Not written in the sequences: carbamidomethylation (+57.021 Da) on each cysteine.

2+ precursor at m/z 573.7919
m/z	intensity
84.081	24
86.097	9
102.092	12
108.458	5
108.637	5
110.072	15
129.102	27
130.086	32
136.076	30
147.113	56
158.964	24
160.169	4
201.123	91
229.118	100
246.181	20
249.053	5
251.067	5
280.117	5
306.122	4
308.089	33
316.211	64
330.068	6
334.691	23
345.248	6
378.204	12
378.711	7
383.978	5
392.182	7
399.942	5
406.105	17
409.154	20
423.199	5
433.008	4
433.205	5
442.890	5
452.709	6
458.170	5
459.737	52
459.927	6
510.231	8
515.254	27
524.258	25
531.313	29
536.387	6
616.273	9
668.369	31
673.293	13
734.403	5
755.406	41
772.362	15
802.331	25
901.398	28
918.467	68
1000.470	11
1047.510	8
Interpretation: VEYSHGEVVK
Estimated confidence: confident
Mods: none; Error: -2.1 ppm; Matched intensity: 73%; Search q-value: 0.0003; Source protein: Complement factor H (Cfh, P06909); Taxon: Mus musculus
Peak annotations:
84.081 → immonium K-NH3
110.072 → immonium H
129.102 → y1-H2O
130.086 → y1-NH3
136.076 → immonium Y
147.113 → y1
201.123 → a2
229.118 → b2
246.181 → y2
334.691 → y6 2+
345.248 → y3
378.204 → y7 2+
392.182 → b3
423.199 → HGEV internal
459.737 → y8 2+
515.254 → y9-H2O 2+
524.258 → y9 2+
531.313 → y5
616.273 → b5
668.369 → y6
673.293 → b6
755.406 → y7
802.331 → b7
901.398 → b8
918.467 → y8
1000.470 → b9
1047.510 → y9

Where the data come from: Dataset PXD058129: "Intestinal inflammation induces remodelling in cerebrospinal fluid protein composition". Origin (species): Mus musculus. The sample: material: cerebrospinal fluid; extract: ENRICH-iST bead enrichment. Protein cleavage by trypsin. Acquisition was done on Q Exactive.